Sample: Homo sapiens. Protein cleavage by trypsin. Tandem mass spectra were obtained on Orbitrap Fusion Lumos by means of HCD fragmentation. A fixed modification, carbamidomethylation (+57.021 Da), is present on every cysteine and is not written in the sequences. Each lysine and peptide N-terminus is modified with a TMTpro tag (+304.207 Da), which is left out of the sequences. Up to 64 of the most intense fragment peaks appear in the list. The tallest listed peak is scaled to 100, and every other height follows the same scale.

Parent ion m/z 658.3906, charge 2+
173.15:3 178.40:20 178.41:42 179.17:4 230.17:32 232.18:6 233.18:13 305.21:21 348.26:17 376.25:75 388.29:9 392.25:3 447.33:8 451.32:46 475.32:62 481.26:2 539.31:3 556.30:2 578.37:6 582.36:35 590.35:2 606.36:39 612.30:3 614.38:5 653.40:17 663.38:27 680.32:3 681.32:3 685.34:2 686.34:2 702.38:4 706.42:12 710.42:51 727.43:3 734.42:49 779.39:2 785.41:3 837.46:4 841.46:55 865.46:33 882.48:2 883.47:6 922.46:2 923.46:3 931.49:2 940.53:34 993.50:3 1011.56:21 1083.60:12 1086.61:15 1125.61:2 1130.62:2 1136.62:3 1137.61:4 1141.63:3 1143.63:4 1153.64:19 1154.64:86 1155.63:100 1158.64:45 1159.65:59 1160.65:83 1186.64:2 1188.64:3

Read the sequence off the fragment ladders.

In neutral form, the 2+ precursor at m/z 658.3906 has a mass of 1314.767 Da.

y-ion series, C-terminus onward, starting at 19.018 (water plus a proton):
y1 451.32: +432.30 = K(+304.21)
y2 582.36: +131.04 = M
y3 653.40: +71.04 = A
y4 710.42: +57.02 = G
y5 841.46: +131.04 = M
y6 940.53: +99.07 = V
Difference between MH+ and the last y ion: 375.24 = A with the terminal +304.21

b series, N-terminal residue first, counted from a proton (1.007):
b1 376.25: +375.24 = A with the terminal +304.21
b2 475.32: +99.07 = V
b3 606.36: +131.04 = M
b4 663.38: +57.02 = G
b5 734.42: +71.04 = A
b6 865.46: +131.04 = M
Taking water and the last b ion from MH+ leaves 432.30 = K(+304.21)

Matched to AVMGAMK, 1314.765 Da calc.

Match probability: 99%
Ions assigned: intact tag 305.21 | a1 348.26 | b1 376.25 | a2 447.33 | y1 451.32 | b2 475.32 | a3 578.37 | y2 582.36 | b3 606.36 | y3 653.40 | b4 663.38 | a5 706.42 | y4 710.42 | b5 734.42 | a6 837.46 | y5 841.46 | b6 865.46 | y6 940.53